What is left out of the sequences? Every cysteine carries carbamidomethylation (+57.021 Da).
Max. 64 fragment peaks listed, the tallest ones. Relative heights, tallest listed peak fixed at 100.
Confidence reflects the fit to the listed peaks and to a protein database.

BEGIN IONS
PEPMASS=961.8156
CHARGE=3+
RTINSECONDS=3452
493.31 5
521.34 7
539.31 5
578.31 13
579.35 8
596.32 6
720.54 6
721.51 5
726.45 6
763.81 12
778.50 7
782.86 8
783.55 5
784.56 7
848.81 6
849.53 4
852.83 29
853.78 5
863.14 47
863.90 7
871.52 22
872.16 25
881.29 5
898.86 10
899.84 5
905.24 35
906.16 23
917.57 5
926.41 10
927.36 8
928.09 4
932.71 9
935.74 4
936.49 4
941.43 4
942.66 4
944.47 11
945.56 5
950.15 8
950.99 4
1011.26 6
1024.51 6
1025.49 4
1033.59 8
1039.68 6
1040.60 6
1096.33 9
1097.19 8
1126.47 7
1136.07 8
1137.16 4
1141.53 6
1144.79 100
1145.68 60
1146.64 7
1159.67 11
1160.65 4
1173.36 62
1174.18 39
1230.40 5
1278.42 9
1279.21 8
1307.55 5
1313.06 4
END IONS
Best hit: GLTGPIGPP[Oxidation]GPAGAP[Oxidation]GDKGETGPSGPAGPTGAR (confidence 25%); else GLTGPIGPPGP[Oxidation]AGAP[Oxidation]GDKGETGPSGPAGPTGAR (confidence 5%)
Peak assignments under the best match:
  726.45 y8
  783.55 y9
  1024.51 y12
  720.54 y16^2
  863.14 y19^2
  898.86 y20^2
  1039.68 y24^2
  1096.33 y25^2
  1144.79 y26^2
  763.81 y26^3
  1173.36 y27^2
  1278.42 y29^2
  852.83 y29^3
  905.24 y31^3
  539.31 b6
  596.32 b7
  1159.67 b14
  521.34 b6-H2O
  578.31 b7-H2O
  1025.49 y12 isotope
  1160.65 b14 isotope

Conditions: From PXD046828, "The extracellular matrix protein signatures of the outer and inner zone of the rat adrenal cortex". The sample derives from Rattus norvegicus. Conditions of this sample: strain: Sprague-Dawley; extract: decellularized extracellular matrix; sex: female. Enzyme: trypsin. Which instrument and fragmentation? LTQ Orbitrap Velos and CID. The fragment scans are low resolution (about ±0.5 m/z).